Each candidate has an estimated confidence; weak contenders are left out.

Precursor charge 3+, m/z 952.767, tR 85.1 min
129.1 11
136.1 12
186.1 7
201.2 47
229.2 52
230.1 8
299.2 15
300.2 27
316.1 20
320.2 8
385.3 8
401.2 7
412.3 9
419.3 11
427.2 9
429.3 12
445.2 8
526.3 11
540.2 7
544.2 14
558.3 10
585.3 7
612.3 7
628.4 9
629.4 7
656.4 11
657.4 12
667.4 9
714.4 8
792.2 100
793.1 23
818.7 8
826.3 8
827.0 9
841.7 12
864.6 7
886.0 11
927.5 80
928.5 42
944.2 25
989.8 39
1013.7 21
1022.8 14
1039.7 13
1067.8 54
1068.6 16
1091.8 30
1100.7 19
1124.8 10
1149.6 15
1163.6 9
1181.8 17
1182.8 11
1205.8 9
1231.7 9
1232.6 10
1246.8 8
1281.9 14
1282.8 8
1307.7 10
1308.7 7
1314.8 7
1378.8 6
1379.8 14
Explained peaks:
419.3 y5
667.4 y7 +TF
927.5 y9 +PY
1163.6 y11 +HV
1307.7 y13 +GS
792.2 y15++ +FQ
1022.8 y18++ +YYC[+31.9898]
1100.7 y20++ +GV
1314.8 y24++
229.2 b2 +VE
300.2 b3 +A
429.3 b4 +E
544.2 b5 +D
657.4 b6 +L
714.4 b7 +G
129.1 y1-H2O
1232.6 y12-H2O
1091.8 y20-H2O++
1205.8 y22-H2O++
526.3 b5-H2O
201.2 a2
136.1 immonium Y
928.5 y9 13C
1308.7 y13 13C
Interpretation: VEAEDLGVYYC[+31.9898]FQGSHVPYTFGGGTK
Conf.: 0.85
Theoretical neutral mass: 2855.2749 Da; Matched intensity: 52%; Cleavages seen: 13 of 25

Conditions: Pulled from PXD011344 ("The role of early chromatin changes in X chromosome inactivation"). Sample organism: Mus musculus. The sample: strain: TX1072 female embryonic stem cell line or derived clone; material: embryonic stem cell nuclear extract; extract: anti-FLAG immunoprecipitation, on-bead digest. Proteolytic enzyme: trypsin. Setup: Orbitrap Fusion, HCD. Fragments were measured at unit resolution, so match them within 0.5 m/z.